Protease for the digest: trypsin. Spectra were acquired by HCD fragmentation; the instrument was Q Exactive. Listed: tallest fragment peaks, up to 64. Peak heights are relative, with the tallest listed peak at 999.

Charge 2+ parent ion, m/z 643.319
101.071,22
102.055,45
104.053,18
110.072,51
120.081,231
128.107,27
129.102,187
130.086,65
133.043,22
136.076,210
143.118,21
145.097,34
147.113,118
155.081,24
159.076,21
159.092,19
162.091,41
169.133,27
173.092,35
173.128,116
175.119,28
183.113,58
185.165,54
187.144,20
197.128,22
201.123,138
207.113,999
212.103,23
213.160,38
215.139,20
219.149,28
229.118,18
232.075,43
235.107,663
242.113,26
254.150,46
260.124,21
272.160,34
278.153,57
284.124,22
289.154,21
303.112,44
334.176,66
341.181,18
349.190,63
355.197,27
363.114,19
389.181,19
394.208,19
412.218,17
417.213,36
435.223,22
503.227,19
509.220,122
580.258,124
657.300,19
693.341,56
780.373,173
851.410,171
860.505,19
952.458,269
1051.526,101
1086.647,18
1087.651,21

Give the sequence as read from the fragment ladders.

Precursor: m/z 643.319; charge: 2+; neutral mass: 1284.623 Da.

From a start of water plus a proton (19.018), the y ions read from the C-terminal end:
y1 147.113: +128.095 = K
y2 278.153: +131.040 = M
y3 349.190: +71.037 = A
y4 509.220: +160.030 = C(+57.02)
y5 580.258: +71.038 = A
y6 693.341: +113.083 = L/I
y7 780.373: +87.032 = S
y8 851.410: +71.037 = A
y9 952.458: +101.048 = T
y10 1051.526: +99.068 = V
Final y -> MH+: 234.10 = a gap that could be A + Y, or F + S, or H + P

Here is the b series, read from the N-terminus and starting from a proton (1.007):
b2 235.107: +234.100 = a gap that could be A + Y, or F + S, or H + P
b3 334.176: +99.069 = V
b4 435.223: +101.047 = T

The steps fix [234.100 Da]VTASLAC[+57.0215]AMK, where a mass stands for residues that they leave open. Leu and Ile weigh the same, so both are written L.

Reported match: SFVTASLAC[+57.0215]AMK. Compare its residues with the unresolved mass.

SF weighs 234.100, for the gap of 234.100.
Calculated mass 1284.621 Da; observed 1284.623 Da.

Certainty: 99%
Interpreted peaks: 104.053 = M immonium, 120.081 = F immonium, 129.102 = y1-H2O, 130.086 = y1-NH3, 133.043 = C(cam) immonium, 145.097 = int(TA-CO), 147.113 = y1, 155.081 = int(TA-H2O), 159.076 = int(AS), 173.092 = int(TA), 173.128 = int(VT-CO), 183.113 = int(VT-H2O), 201.123 = int(VT), 207.113 = a2, 232.075 = int(AC[+57.0215]), 235.107 = b2, 242.113 = int(TAS-H2O), 254.150 = int(VTA-H2O), 260.124 = int(TAS), 272.160 = int(VTA), 278.153 = y2, 303.112 = int(AC[+57.0215]A), 334.176 = b3, 349.190 = y3, 363.114 = int(C[+57.0215]AM), 417.213 = b4-H2O, 435.223 = b4, 509.220 = y4, 580.258 = y5, 693.341 = y6, 780.373 = y7, 851.410 = y8, 952.458 = y9, 1051.526 = y10